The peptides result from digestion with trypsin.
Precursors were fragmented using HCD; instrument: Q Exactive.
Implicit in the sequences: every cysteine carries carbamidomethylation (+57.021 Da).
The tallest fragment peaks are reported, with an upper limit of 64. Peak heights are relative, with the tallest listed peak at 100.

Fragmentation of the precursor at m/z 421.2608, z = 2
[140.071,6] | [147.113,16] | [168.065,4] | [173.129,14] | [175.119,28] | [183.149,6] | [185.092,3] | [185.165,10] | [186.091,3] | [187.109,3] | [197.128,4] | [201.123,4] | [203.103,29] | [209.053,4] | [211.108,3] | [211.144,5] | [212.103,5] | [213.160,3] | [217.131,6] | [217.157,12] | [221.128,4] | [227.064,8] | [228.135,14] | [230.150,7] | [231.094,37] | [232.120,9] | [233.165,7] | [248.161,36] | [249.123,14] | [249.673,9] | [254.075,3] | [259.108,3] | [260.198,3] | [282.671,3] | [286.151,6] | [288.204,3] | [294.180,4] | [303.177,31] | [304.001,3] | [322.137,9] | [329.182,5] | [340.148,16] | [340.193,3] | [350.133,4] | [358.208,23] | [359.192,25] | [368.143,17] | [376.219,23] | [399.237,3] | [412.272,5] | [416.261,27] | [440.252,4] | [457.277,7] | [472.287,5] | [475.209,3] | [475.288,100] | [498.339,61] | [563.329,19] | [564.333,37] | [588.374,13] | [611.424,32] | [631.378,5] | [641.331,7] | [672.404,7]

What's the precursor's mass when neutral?
Subtract 1.00728 from the m/z and multiply the result by 2: 840.507 Da.

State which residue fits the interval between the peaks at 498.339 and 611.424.
Between the peaks lies a gap of 113.085, matching leucine or isoleucine (L/I), for which the residue mass is 113.084.

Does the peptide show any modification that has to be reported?
No.

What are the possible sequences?
- TELPIIR 90%

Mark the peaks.
y1 (175.119), y2 (288.204), y4 (498.339), y4^2 (249.673), y5 (611.424), b2 (231.094), a2 (203.103)

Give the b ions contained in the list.
b2.